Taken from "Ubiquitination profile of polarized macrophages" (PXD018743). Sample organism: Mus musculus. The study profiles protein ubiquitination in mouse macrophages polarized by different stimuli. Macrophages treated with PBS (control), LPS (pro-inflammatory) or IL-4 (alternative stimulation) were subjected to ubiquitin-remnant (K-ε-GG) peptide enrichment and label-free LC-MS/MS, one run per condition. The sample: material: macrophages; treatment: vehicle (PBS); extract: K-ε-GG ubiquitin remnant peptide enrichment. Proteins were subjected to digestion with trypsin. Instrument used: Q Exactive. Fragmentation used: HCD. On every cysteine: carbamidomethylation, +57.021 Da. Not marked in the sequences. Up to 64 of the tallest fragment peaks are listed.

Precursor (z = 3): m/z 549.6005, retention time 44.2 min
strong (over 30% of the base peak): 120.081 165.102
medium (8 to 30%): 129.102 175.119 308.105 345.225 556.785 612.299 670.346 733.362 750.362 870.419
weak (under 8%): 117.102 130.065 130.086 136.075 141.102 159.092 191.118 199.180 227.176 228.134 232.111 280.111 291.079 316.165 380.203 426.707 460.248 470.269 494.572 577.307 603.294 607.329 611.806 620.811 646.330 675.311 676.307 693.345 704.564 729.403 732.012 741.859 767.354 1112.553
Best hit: FCVQK(gg)HSWDGLR (firm, 99%)
Chemical formula: C72H107N23O20S; Calculated mass: 1645.7783 Da; Error: +0.8 ppm; Intensity explained: 73%; Backbone bonds with an ion: 10 of 11; Source protein: Dipeptidyl peptidase 9 (Dpp9, Q8BVG4); Position in protein: 23-34; Organism: Mus musculus; Precursor neutral mass: 1645.780 Da
Explained peaks:
175.12 y1
345.23 y3
460.25 y4
646.33 y5
733.36 y6
870.42 y7
1112.55 y8
556.79 y8++
620.81 y9++
670.35 y10++
750.36 y11++
308.11 b2
426.71 y7-H2O++
611.81 y9-H2O++
612.30 y9-NH3++
280.11 a2
228.13 VQ internal
380.20 K(gg)H internal
470.27 VQK(gg) internal
607.33 VQK(gg)H internal
120.08 imm(F)
159.09 imm(W)